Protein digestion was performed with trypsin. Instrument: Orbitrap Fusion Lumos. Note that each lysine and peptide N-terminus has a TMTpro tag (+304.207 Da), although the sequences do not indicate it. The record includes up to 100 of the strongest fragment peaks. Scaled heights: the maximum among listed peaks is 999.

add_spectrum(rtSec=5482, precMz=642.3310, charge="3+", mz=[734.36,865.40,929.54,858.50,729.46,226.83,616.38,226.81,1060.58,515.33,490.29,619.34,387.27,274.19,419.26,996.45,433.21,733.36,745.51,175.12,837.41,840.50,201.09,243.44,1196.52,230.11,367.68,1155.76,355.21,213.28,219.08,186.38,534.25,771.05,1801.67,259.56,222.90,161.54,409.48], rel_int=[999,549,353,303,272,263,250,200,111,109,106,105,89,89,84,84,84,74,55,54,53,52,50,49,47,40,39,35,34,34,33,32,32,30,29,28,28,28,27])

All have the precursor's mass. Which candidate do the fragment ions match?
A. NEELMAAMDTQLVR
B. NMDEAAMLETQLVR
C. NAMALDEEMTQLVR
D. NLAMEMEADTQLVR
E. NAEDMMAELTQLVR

The answer is E. b and y ions matched: 6 for A, 9 for B, 7 for C, 6 for D and 16 for E.

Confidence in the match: 99%
Annotated peaks:
- 175.12: y1
- 201.09: internal AE
- 230.11: internal TQ
- 274.19: y2
- 387.27: y3
- 419.26: b1
- 490.29: b2
- 515.33: y4
- 616.38: y5
- 619.34: b3
- 729.46: y6
- 734.36: b4
- 837.41: a5
- 840.50: y7-H2O
- 858.50: y7
- 865.40: b5
- 929.54: y8
- 996.45: b6
- 1060.58: y9
- 1196.52: b8